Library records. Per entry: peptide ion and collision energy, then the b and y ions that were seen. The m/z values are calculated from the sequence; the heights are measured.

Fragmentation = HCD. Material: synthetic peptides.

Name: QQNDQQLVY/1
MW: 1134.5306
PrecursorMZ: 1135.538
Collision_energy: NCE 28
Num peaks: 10
257.124 410 b2
281.150 29 y2
371.167 141 b3
486.194 999 b4
522.292 64 y4
614.253 735 b5
650.351 31 y5
742.311 493 b6
855.396 616 b7
954.464 623 b8

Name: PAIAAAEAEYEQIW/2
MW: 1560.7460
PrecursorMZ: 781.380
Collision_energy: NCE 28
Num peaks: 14
169.097 125 b2
205.097 999 y1
282.181 139 b3
318.181 397 y2
353.218 167 b4
424.255 184 b5
495.293 225 b6
624.335 304 b7
695.372 309 b8
824.415 716 b9
987.478 415 b10
1116.521 294 b11
1244.579 560 b12
1357.663 113 b13

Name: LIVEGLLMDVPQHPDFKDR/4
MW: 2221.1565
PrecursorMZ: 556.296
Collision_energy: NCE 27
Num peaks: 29
175.119 36 y1
227.175 116 b2
283.158 29 y4²⁺
326.244 21 b3
380.525 75 y9³⁺
389.198 20 y6²⁺
455.286 20 b4
457.728 53 y7²⁺
495.570 52 y12³⁺
512.308 152 b5
521.757 14 y8²⁺
533.265 21 y13³⁺
565.309 40 y4
570.283 999 y9²⁺
619.817 206 y10²⁺
625.392 221 b6
666.003 36 y17³⁺
677.331 479 y11²⁺
738.476 125 b7
742.851 458 y12²⁺
777.389 167 y6
799.393 196 y13²⁺
869.516 14 b8
884.446 131 y15²⁺
914.448 63 y7
948.967 40 y16²⁺
984.543 90 b9
1042.506 12 y8
1139.559 42 y9

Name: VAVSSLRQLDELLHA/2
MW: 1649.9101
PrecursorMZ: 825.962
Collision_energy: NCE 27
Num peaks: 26
171.113 45 b2
227.114 999 y2
270.181 18 b3
340.198 187 y3
357.213 11 b4
357.219 11 b7²⁺
453.282 80 y4
535.304 34 b10²⁺
582.325 181 y5
599.825 218 b11²⁺
647.859 13 y11²⁺
656.367 123 b12²⁺
691.375 28 y12²⁺
697.352 37 y6
712.909 24 b13²⁺
713.430 35 b7
740.910 39 y13²⁺
776.428 19 y14²⁺
781.438 710 b14²⁺
810.436 19 y7
954.573 38 b9
1069.600 227 b10
1198.643 143 b11
1311.727 233 b12
1381.743 18 y12
1424.811 840 b13

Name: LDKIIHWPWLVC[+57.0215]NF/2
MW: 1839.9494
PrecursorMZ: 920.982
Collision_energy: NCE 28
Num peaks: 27
166.086 74 y1
229.118 83 b2
280.129 375 y2
357.213 140 b3
440.160 836 y3
470.297 289 b4
502.290 29 b8²⁺
539.228 106 y4
583.381 183 b5
595.329 144 b9²⁺
651.872 379 b10²⁺
701.406 188 b11²⁺
720.440 444 b6
781.421 98 b12²⁺
806.927 22 y12²⁺
838.443 71 b13²⁺
906.520 999 b7
935.444 309 y7
1003.572 78 b8
1121.524 140 y8
1189.652 221 b9
1258.583 85 y9
1302.736 398 b10
1371.667 53 y10
1401.804 491 b11
1484.751 22 y11
1561.835 62 b12

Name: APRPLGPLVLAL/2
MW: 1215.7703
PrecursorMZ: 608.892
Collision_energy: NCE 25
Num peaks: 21
132.102 38 y1
203.139 205 y2
316.223 127 y3
325.198 23 b3
345.208 27 b7²⁺
401.750 161 b8²⁺
415.292 24 y4
451.285 999 b9²⁺
507.827 992 b10²⁺
535.335 28 b5
543.345 705 b11²⁺
573.374 9 y11²⁺
592.357 27 b6
625.428 8 y6
682.450 5 y7
689.409 3 b7
802.493 202 b8
892.587 16 y9
901.562 586 b9
1014.646 228 b10
1085.683 39 b11

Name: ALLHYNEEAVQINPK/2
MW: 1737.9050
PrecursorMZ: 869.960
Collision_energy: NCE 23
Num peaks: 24
185.128 41 b2
244.166 322 y2
358.208 186 y3
435.271 307 b4
471.293 107 y4
598.335 228 b5
599.351 144 y5
698.420 52 y6
712.378 86 b6
721.357 999 y12²⁺
769.457 73 y7
777.899 542 y13²⁺
841.420 102 b7
898.499 101 y8
970.463 73 b8
1027.542 95 y9
1041.500 72 b9
1140.568 215 b10
1141.585 378 y10
1268.627 119 b11
1304.648 458 y11
1381.711 290 b12
1441.707 114 y12
1495.754 347 b13

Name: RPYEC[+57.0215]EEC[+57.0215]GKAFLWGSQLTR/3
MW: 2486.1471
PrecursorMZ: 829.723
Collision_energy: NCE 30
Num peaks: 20
175.119 34 y1
254.161 68 b2
517.309 62 y4
546.267 72 b4
653.867 60 y11²⁺
655.269 129 b10²⁺
661.363 606 y6
690.787 555 b11²⁺
706.298 47 b5
764.321 270 b12²⁺
820.863 161 b13²⁺
835.340 109 b6
847.442 999 y7
960.526 441 y8
964.383 235 b7
1107.595 403 y9
1124.414 201 b8
1178.632 291 y10
1181.435 262 b9
1309.530 68 b10

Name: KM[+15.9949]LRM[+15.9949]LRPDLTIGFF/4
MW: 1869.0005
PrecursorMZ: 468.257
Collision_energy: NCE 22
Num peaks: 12
166.086 659 y1
313.155 59 y2
391.879 3 b9³⁺
463.256 77 b11³⁺
500.951 39 b12³⁺
519.958 384 b13³⁺
568.981 22 b14³⁺
587.315 19 b9²⁺
643.857 22 b10²⁺
694.381 252 b11²⁺
750.923 48 b12²⁺
779.434 999 b13²⁺

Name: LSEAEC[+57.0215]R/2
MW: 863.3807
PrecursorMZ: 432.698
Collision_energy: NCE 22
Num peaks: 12
175.119 41 y1
201.123 511 b2
330.166 50 b3
332.640 60 y5²⁺
335.150 131 y2
376.156 103 y6²⁺
401.203 48 b4
464.192 207 y3
530.246 6 b5
535.229 459 y4
664.272 999 y5
751.304 886 y6

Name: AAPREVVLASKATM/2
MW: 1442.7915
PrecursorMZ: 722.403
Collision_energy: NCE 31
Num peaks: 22
143.081 36 b2
150.058 260 y1
251.106 102 y2
322.143 29 y3
396.235 33 b4
418.753 88 b8²⁺
450.238 133 y4
454.272 60 b9²⁺
497.788 46 b10²⁺
525.278 55 b5
537.270 132 y5
561.835 76 b11²⁺
597.354 999 b12²⁺
608.307 89 y6
624.346 124 b6
647.878 606 b13²⁺
651.366 94 y12²⁺
836.499 381 b8
907.536 713 b9
994.568 587 b10
1122.663 118 b11
1193.700 37 b12

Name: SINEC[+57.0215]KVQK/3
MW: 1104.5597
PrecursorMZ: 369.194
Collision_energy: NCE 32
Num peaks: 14
138.089 34 y2²⁺
147.113 999 y1
201.123 301 b2
275.171 413 y2
315.166 58 b3
331.686 274 y5²⁺
374.240 643 y3
396.208 89 y6²⁺
416.205 79 b7²⁺
453.229 285 y7²⁺
502.335 318 y4
662.365 736 y5
791.408 282 y6
905.451 114 y7

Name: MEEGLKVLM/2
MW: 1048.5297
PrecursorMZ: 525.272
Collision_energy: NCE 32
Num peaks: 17
150.058 632 y1
261.090 999 b2
263.142 264 y2
362.211 18 y3
390.133 124 b3
394.205 27 b7²⁺
447.154 77 b4
450.747 18 b8²⁺
490.306 242 y4
560.238 136 b5
603.390 55 y5
660.411 318 y6
688.333 115 b6
787.402 467 b7
789.454 543 y7
900.486 292 b8
918.496 332 y8